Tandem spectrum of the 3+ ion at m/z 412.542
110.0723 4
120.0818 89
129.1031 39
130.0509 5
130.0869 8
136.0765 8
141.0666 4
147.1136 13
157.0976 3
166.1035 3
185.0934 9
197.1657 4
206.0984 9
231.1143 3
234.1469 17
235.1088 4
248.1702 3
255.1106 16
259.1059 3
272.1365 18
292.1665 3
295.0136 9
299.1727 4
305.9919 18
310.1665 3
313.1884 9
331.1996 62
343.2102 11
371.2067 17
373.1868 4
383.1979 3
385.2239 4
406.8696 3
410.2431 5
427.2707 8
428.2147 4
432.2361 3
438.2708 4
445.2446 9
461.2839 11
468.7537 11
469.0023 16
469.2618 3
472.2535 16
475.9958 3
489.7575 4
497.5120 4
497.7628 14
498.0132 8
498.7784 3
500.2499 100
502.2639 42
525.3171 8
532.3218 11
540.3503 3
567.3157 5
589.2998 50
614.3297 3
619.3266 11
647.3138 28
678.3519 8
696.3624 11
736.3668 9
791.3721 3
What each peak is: y1 (147.1136), y2 (234.1469), y3 (331.1996), y3^2 (166.1035), y4 (445.2446), y5 (502.2639), y6 (589.2998), y7 (736.3668), b2 (272.1365), b3 (371.2067), b4 (500.2499), b5 (647.3138), b7 (791.3721), y1-H2O (129.1031), y1-NH3 (130.0869), y3-H2O (313.1884), y3-H2O^2 (157.0976), y4-NH3 (428.2147), b2-NH3 (255.1106), a3 (343.2102), a4 (472.2535), a5 (619.3266), precursor-NH3^3 (406.8696), internal-PS (185.0934), internal-FS (235.1088), internal-SGN (259.1059), internal-RVE (385.2239), imm F (120.0818)
Interpretation: DRVEFSGNPSK (prob. 99%)
Modified residues: none
Elemental formula: C52H82N16O19
Cleavages seen: 9 of 10
Source protein: Sodium channel regulatory subunit beta-2 (SCN2B, O60939)
Protein positions: 97-107
Neutral mass: 1234.604 Da
Stretches of unproven order: D1-R2

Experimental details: Sample: Homo sapiens. Fragmentation was carried out by HCD.